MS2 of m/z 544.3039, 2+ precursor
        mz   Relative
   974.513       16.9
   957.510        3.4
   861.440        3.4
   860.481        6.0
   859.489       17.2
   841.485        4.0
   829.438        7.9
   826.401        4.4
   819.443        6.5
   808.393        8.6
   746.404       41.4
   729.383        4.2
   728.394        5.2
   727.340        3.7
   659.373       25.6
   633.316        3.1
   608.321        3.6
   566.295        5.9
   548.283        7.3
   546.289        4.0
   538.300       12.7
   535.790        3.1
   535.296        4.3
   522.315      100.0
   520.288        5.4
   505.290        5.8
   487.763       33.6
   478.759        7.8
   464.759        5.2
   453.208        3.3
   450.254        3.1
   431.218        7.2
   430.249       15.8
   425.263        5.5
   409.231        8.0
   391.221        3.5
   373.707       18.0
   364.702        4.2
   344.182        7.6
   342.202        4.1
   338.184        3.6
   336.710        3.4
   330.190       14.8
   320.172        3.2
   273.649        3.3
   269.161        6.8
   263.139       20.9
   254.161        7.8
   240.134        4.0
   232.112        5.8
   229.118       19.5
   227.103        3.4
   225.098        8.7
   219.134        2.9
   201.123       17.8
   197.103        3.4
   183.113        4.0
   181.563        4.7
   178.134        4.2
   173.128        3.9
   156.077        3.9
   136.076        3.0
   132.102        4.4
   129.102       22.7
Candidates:
- LDLSHPRHL: very strong
Modified residues: none
Theoretical neutral mass: 1086.5934 Da
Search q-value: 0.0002
Organism: Homo sapiens
Assigned peaks:
| m/z | ion |
|---|---|
| 522.315 | y4 |
| 746.404 | y6 |
| 487.763 | y8^2 |
| 659.373 | y5 |
| 229.118 | b2 |
| 373.707 | y6^2 |
| 201.123 | a2 |
| 859.489 | y7 |
| 974.513 | y8 |
| 430.249 | y7^2 |
| 330.190 | y5^2 |
| 538.300 | a5 |
| 225.098 | int(SH) |
| 478.759 | b8^2 |
| 254.161 | int(PR) |
| 548.283 | b5-H2O |
| 269.161 | y2 |
| 819.443 | b7 |
| 566.295 | b5 |
| 505.290 | y4-NH3 |
| 425.263 | y3 |
| 728.394 | y6-H2O |
| 132.102 | y1 |
| 535.296 | parent-H2O^2 |
| 364.702 | y6-H2O^2 |
| 729.383 | y6-NH3 |
| 342.202 | b3 |
| 841.485 | y7-H2O |
| 338.184 | int(LSH) |
| 391.221 | int(HPR) |
| 197.103 | int(SH-CO) |
| 453.208 | int(DLSH) |
| 320.172 | int(LSH-H2O) |
| 535.790 | parent-NH3^2 |

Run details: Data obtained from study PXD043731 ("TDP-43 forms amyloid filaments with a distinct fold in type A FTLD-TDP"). In terms of species, the sample is from Homo sapiens. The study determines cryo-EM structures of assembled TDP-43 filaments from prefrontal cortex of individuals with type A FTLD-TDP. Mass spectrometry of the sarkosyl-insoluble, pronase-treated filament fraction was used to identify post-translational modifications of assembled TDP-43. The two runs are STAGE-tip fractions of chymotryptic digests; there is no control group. Digested with chymotrypsin. Instrument: Orbitrap Eclipse; fragmentation: HCD.